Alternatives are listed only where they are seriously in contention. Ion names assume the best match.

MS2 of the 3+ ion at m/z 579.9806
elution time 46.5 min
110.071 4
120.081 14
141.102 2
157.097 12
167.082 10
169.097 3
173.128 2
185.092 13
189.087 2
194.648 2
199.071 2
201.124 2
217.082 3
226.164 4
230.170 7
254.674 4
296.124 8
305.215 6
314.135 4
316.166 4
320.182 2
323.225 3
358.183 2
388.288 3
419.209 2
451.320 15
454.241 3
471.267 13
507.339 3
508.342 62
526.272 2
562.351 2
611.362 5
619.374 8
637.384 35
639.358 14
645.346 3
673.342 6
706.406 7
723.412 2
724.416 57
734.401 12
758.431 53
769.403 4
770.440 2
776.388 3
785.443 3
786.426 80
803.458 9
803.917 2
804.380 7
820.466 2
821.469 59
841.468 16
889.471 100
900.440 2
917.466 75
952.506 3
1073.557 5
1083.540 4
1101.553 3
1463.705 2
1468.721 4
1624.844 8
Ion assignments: F immonium at 120.081, internal PA-CO at 141.102, internal PS-CO at 157.097, internal PS-H2O at 167.082, internal PA at 169.097, a2 at 173.128, internal PS at 185.092, internal SE-CO at 189.087, internal SE-H2O at 199.071, b2 at 201.124, internal SE at 217.082, y1 2+ at 226.164, y2 2+ at 254.674, internal PSE-H2O at 296.124, intact tag at 305.215, internal PSE at 314.135, internal PAF at 316.166, b6 2+ at 320.182, internal SNR at 358.183, y1 at 451.320, b4-NH3 at 454.241, b4 at 471.267, y2 at 508.342, a6 at 611.362, y3-H2O at 619.374, y3 at 637.384, b6 at 639.358, y4-H2O at 706.406, y4 at 724.416, a7 at 758.431, y11 2+ at 769.403, b7 at 786.426, y5-H2O at 803.458, y12-H2O 2+ at 803.917, y5 at 821.469, a8 at 889.471, b8-NH3 at 900.440, b8 at 917.466, y6 at 952.506, a10 at 1073.557, b10-H2O at 1083.540, b10 at 1101.553, y12 at 1624.844
Matches:
* ISNRPAFMPSEGK(tmtpro) | near certain
Modified residues: a TMTpro tag on K13
Formula: C70[13C]7H125N19[15N]2O22S
Calculated monoisotopic mass: 1736.9204 Da
Precursor error: -0.3 ppm
Intensity explained: 89%
Bond coverage: 10 of 12
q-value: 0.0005
Protein match: Actinin alpha 2 (Actn2, A0A8I6ARF4)
Position in protein: 428-440
Organism: Rattus norvegicus

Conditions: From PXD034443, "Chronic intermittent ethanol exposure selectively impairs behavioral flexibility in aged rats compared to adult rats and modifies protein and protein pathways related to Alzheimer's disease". Sample organism: Rattus norvegicus. The sample: material: hippocampus; time: young adult (8 weeks old at start); tmt mix: ethanol gavage and water gavage rats; fraction: 1. Proteins were cut into peptides with trypsin. Spectra were acquired on Q Exactive HF.